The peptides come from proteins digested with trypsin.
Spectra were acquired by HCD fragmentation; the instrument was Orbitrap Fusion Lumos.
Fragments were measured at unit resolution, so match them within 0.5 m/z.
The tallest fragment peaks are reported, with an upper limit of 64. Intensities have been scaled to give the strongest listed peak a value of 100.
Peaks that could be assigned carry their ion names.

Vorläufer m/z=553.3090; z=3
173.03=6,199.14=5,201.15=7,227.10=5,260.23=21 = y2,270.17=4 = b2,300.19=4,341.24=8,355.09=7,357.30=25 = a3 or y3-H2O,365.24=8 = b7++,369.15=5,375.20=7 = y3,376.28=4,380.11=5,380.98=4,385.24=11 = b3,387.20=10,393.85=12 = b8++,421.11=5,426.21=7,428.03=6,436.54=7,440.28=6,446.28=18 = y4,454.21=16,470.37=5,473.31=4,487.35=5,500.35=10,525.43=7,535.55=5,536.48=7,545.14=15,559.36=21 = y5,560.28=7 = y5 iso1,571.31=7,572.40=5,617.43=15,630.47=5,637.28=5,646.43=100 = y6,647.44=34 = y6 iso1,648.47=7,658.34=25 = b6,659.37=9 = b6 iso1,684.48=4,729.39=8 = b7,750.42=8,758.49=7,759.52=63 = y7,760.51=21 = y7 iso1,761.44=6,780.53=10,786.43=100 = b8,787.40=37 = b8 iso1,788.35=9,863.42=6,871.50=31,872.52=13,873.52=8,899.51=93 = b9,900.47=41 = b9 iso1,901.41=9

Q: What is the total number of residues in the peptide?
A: 16 residues long.

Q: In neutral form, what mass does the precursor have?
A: 1656.905 Da, calculated as (m/z − 1.00728) × 3.

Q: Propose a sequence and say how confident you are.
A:
- IRDTGDAGLISLADLK (very high)

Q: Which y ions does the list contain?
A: y2, y3, y4, y5, y6 and y7.

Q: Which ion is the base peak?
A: Ion y6 is the peak at m/z 646.43: the last 6 residues (SLADLK), charge 1+.

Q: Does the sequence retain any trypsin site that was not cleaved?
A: Yes; the enzyme missed 1, after R2.

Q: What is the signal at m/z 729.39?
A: The m/z 729.39 peak is b7, meaning the first 7 residues (IRDTGDA), charge 1+.